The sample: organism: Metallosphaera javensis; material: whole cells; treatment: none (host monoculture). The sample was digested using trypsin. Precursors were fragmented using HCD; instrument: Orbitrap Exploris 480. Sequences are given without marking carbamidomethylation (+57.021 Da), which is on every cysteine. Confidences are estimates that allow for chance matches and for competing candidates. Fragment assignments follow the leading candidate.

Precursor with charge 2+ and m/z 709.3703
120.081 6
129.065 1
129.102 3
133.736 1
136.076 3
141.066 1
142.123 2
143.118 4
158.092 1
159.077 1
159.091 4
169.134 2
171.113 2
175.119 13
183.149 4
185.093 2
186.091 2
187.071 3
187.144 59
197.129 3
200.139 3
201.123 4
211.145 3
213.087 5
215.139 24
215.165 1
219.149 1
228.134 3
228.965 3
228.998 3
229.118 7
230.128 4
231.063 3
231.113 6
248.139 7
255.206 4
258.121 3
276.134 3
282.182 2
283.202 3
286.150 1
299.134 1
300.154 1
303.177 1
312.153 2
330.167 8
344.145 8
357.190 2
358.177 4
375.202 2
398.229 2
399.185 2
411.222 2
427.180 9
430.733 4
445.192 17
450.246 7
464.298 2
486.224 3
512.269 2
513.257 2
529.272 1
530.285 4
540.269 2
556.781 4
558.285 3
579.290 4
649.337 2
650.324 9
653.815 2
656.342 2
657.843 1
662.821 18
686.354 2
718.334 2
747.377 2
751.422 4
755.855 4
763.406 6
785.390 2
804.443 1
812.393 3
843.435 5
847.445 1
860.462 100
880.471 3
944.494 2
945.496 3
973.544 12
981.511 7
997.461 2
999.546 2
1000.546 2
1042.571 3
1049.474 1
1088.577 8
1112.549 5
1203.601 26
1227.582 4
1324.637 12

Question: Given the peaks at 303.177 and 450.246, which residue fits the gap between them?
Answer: Here the gap is 147.069, a match for phenylalanine (F) with its residue mass of 147.068.

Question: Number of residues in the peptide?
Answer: Residue count: 12.

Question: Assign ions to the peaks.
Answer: y1+ +R at 175.119, y2+ +Q at 303.177, y3+ +F at 450.246, y4+ +E at 579.290, y5+ +A at 650.324, y6+ +L at 763.406, y7+ +P at 860.462, y7++ at 430.733, y8+ +L at 973.544, y9+ +D at 1088.577, y10+ +D at 1203.601, b2+ +TL at 215.139, b3+ +D at 330.167, b4+ +D at 445.192, b5+ +L at 558.285, y1-NH3+ at 158.092, y2-NH3+ at 286.150, y7-NH3+ at 843.435, b2-H2O+ at 197.129, b3-H2O+ at 312.153, b4-H2O+ at 427.180, b5-H2O+ at 540.269, a2+ at 187.144, a5+ at 530.285, internal LP-CO at 183.149, internal LD-CO at 201.123, internal LP at 211.145, internal LD at 229.118, internal DD at 231.063, internal FQ-CO at 248.139, internal FQ at 276.134, internal PLA at 282.182, internal LDD at 344.145, internal PLAE at 411.222, internal PLAEFQ at 686.354, F immonium at 120.081

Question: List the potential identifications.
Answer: TLDDLPLAEFQR
Confidence in the match: near certain, 99%

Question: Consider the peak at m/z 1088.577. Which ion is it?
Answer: The signal at m/z 1088.577 corresponds to y9+, namely the last 9 residues (DLPLAEFQR), charge 1+.

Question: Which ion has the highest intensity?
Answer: At m/z 860.462: y7+, corresponding to the last 7 residues (PLAEFQR), charge 1+.